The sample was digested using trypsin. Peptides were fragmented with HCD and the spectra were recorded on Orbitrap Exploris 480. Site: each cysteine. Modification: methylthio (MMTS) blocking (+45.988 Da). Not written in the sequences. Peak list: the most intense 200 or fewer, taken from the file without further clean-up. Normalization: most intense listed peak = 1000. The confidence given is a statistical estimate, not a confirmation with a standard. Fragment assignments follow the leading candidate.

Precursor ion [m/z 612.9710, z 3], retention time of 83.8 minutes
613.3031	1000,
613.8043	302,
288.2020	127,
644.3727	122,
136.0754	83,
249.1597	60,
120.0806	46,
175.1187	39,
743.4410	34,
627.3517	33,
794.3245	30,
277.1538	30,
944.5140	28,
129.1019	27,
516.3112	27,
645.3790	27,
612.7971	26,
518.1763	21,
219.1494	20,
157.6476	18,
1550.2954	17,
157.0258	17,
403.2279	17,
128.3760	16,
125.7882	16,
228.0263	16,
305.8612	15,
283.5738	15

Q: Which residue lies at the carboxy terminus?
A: R (arginine).

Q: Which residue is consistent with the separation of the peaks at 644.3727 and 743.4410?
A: Gap of 99.0683 observed, consistent with residue mass 99.0684 for valine (V).

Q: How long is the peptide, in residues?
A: Length: 16 residues.

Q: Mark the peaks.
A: 175.1187 y1 +R; 288.2020 y2 +I; 403.2279 y3 +D; 516.3112 y4 +L; 644.3727 y5 +Q; 743.4410 y6 +V; 944.5140 y8 +NS; 277.1538 b2 +IY; 794.3245 b7; 627.3517 y5-NH3; 249.1597 a2; 136.0754 Imm-Y; 645.3790 y5 isotope

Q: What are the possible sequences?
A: IYGETDDVNSVQLDIR [almost certain]

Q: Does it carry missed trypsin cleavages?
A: It has none.